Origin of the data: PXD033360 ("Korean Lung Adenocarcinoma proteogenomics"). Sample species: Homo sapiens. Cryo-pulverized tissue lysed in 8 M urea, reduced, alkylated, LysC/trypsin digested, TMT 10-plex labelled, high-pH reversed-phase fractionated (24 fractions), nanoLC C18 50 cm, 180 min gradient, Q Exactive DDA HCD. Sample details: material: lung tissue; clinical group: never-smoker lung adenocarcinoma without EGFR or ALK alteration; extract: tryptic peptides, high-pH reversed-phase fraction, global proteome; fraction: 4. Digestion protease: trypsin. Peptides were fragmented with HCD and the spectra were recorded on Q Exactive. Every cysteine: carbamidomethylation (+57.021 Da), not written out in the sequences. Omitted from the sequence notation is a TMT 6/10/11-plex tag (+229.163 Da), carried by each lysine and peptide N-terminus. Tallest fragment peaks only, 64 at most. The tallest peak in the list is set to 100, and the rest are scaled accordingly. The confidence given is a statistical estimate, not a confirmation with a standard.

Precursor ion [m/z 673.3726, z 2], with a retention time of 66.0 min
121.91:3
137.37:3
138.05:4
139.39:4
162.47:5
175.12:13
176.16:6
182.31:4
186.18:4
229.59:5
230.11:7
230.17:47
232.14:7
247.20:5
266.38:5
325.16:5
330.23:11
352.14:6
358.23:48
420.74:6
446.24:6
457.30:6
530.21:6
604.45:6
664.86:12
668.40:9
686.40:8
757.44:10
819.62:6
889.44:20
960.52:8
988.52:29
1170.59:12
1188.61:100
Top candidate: QVTQATQQGR
ID confidence: 99%
Modifications: only the fixed ones; Formula: C52[13C]4H97N18[15N]O19; Calculated monoisotopic mass: 1344.7313 Da; Mass error: -0.5 ppm; Explained intensity: 50%; Bond coverage: 6 of 9; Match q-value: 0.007; Residues the ladder does not order: T3-Q4, T6-Q8
Peaks accounted for: y1 at 175.12; y2 at 232.14; y8 at 889.44; y9 at 988.52; b1 at 358.23; b2 at 457.30; b4 at 686.40; b5 at 757.44; b4-H2O at 668.40; a1 at 330.23; precursor-NH3^2 at 664.86; whole tag at 230.17